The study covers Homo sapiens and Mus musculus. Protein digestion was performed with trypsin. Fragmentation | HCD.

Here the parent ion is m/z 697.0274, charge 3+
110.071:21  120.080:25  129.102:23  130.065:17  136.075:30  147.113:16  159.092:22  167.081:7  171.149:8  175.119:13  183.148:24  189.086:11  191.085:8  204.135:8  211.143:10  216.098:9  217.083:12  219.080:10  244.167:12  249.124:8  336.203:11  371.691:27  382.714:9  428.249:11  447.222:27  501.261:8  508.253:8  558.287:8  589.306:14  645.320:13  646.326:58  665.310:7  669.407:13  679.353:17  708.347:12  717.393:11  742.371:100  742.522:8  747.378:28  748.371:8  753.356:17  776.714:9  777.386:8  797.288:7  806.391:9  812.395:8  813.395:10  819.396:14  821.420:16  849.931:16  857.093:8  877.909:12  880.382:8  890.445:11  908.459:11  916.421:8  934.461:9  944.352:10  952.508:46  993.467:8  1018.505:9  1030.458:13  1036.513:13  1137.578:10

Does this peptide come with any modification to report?
None to report.

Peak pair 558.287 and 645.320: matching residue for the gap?
Observed difference: 87.033. Matching residue: serine (S). Residue mass: 87.032.

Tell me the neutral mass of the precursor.
It is 2088.060 Da, since (m/z − 1.00728) × 3 gives that value.

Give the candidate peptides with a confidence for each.
VVHWGELSQTPIPSGPQEK
Match confidence: 99%

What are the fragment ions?
  110.07 Imm-H
  129.10 y1-H2O
  147.11 y1
  159.09 Imm-W
  171.15 a2
  336.20 b3
  371.69 y7++
  501.26 y4
  558.29 y5
  645.32 y6
  708.35 b6
  742.37 y7
  747.38 y14-NH3++
  821.42 b7
  890.45 b8-H2O
  908.46 b8
  952.51 y9
  1018.51 b9-H2O
  1036.51 b9
  1137.58 b10

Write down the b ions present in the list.
b3, b6, b7, b8, b9 and b10.